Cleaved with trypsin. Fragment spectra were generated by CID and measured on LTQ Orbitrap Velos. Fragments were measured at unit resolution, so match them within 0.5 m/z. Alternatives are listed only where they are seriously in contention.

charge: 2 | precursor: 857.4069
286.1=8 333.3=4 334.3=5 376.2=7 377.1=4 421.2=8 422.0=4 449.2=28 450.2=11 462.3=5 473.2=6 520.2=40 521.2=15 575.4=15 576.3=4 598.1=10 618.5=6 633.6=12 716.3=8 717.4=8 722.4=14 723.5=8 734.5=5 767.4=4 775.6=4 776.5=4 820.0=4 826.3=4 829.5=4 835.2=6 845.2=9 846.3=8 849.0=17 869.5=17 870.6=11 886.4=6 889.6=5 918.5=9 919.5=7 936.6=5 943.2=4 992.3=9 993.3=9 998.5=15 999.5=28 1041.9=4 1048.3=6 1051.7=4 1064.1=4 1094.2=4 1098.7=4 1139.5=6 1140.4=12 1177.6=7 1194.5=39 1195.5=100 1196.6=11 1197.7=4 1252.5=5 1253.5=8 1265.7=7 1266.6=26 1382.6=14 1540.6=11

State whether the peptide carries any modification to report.
Yes, it bears N-ethylmaleimide on C1.

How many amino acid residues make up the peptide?
It contains 14 residues.

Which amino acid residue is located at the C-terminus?
The residue is arginine (R).

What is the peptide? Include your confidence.
#1 C(nem)GYAPVEFFLEGTR - firm

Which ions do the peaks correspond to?
mz,ion
333.3,y3 +GTR
462.3,y4 +E
575.4,y5 +L
722.4,y6 +F
869.5,y7 +F
998.5,y8 +E
1194.5,y10 +PV
598.1,y10^2+
1265.7,y11 +A
633.6,y11^2+
286.1,b2 +C(nem)G
449.2,b3 +Y
520.2,b4 +A
716.3,b6 +PV
992.3,b8 +EF
1139.5,b9 +F
1252.5,b10 +L
1177.6,y10-NH3
421.2,a3
450.2,b3 isotope
521.2,b4 isotope
576.3,y5 isotope
870.6,y7 isotope

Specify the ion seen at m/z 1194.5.
The signal at m/z 1194.5 is annotated y10: the last 10 residues (PVEFFLEGTR), charge 1+.

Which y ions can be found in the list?
y3, y4, y5, y6, y7, y8, y10 and y11.